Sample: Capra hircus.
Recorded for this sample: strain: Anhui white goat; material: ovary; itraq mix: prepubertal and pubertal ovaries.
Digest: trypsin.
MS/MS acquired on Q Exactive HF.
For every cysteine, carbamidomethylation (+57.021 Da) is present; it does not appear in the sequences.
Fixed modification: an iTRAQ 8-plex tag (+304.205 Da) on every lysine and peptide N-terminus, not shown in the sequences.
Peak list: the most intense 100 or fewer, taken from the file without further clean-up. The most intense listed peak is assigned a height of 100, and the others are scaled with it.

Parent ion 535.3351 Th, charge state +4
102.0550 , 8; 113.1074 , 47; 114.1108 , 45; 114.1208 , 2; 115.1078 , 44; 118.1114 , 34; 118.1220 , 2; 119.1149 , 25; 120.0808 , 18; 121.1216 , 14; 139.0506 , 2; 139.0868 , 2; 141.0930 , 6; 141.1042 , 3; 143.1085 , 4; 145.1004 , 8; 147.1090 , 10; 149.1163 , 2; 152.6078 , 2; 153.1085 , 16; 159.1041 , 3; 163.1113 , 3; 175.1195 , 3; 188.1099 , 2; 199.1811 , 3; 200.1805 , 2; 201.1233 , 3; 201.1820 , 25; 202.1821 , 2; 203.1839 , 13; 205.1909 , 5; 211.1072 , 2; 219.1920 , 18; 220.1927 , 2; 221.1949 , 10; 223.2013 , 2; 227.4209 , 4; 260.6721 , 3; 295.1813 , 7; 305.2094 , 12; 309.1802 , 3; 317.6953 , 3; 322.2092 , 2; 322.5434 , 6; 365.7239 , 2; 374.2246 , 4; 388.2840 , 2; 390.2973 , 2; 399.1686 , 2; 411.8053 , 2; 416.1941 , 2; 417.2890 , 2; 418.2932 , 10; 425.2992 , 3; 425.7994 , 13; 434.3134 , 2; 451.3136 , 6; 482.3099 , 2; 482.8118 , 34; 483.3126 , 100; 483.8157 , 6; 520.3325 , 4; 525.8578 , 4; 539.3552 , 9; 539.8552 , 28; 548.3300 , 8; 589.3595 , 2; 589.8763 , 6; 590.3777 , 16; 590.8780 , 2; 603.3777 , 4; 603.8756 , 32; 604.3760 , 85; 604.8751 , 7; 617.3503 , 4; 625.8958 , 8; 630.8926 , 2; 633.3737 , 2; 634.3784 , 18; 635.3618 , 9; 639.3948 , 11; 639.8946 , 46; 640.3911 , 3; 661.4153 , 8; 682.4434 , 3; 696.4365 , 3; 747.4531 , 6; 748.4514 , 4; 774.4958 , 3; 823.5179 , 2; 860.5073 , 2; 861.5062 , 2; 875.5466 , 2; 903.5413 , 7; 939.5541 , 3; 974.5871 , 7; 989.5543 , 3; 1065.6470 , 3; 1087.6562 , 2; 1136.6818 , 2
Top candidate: LKDLEALLNS(-18.01)K
Estimated probability: 90%
Modified residues: dehydration on S10; Chemical formula: C76[13C]21H168N23[15N]3O26; Monoisotopic mass: 2137.3239 Da; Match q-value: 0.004
Identified fragments:
* 451.3136 = y1
* 520.3325 = y2
* 260.6721 = y2(2+)
* 634.3784 = y3
* 317.6953 = y3(2+)
* 747.4531 = y4
* 418.2932 = b1
* 425.7994 = b2(2+)
* 483.3126 = b3(2+)
* 539.8552 = b4(2+)
* 604.3760 = b5(2+)
* 639.8946 = b6(2+)
* 696.4365 = b7(2+)
* 617.3503 = y3-17
* 309.1802 = y3-17(2+)
* 365.7239 = y4-17(2+)
* 417.2890 = b2-17(2+)
* 630.8926 = b6-18(2+)
* 390.2973 = a1
* 548.3300 = int KD
* 661.4153 = int KDL
* 102.0550 = E immonium
* 305.2094 = cleaved tag
* 113.1074 = tag reporter
* 114.1108 = tag reporter
* 114.1208 = tag reporter
* 115.1078 = tag reporter
* 118.1114 = tag reporter
* 118.1220 = tag reporter
* 119.1149 = tag reporter
* 121.1216 = tag reporter
* 483.8157 = b3(2+) iso1
* 604.8751 = b5(2+) iso1
* 640.3911 = b6(2+) iso1
* 748.4514 = y4 iso1